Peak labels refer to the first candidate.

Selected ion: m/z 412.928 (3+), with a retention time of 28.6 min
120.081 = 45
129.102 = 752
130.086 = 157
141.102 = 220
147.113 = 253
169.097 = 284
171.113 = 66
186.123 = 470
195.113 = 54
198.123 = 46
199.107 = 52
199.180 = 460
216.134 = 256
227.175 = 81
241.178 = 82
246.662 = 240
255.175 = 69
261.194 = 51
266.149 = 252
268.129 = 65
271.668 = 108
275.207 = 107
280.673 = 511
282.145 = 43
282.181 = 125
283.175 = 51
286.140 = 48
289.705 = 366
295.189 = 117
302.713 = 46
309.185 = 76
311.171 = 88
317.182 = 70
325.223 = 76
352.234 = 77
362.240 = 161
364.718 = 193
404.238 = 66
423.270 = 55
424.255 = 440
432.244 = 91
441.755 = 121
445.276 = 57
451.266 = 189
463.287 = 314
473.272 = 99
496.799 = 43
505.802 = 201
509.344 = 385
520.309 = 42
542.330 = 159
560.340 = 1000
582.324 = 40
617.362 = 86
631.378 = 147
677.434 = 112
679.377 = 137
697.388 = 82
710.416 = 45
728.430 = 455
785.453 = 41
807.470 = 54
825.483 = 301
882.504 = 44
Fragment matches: y1 +K (147.113), y2 +K (275.207), y3 +S (362.240), y4 +T (463.287), y5 +P (560.340), y5(2+) (280.673), y6 +A (631.378), y7 +P (728.430), y7(2+) (364.718), y8 +P (825.483), b1 +[+57.0215]-L (171.113), b4 +IKP (509.344), b4(2+) (255.175), b6 +PA (677.434), y1-H2O (129.102), y1-NH3 (130.086), y4-H2O (445.276), y5-H2O (542.330), y5-H2O(2+) (271.668), y7-H2O (710.416), y8-H2O (807.470), y8-H2O(2+) (404.238), b4-NH3(2+) (246.662), b5-NH3(2+) (295.189), b9-NH3(2+) (473.272), PA-CO internal (141.102), PA internal (169.097), PP internal (195.113), SK-H2O internal (198.123), PT internal (199.107), SK internal (216.134), PPA internal (266.149), PTS-H2O internal (268.129), PTS internal (286.140), TSK internal (317.182), PAPTSK internal (582.324)
ID: [+57.0215]-LIKPPAPTSKK (confidence 35%); else LIK[+57.0215]PPAPTSKK (confidence 35%); else something unlisted (confidence 30%)

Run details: Digested with trypsin. Instrument and fragmentation method: Orbitrap Exploris 480, HCD.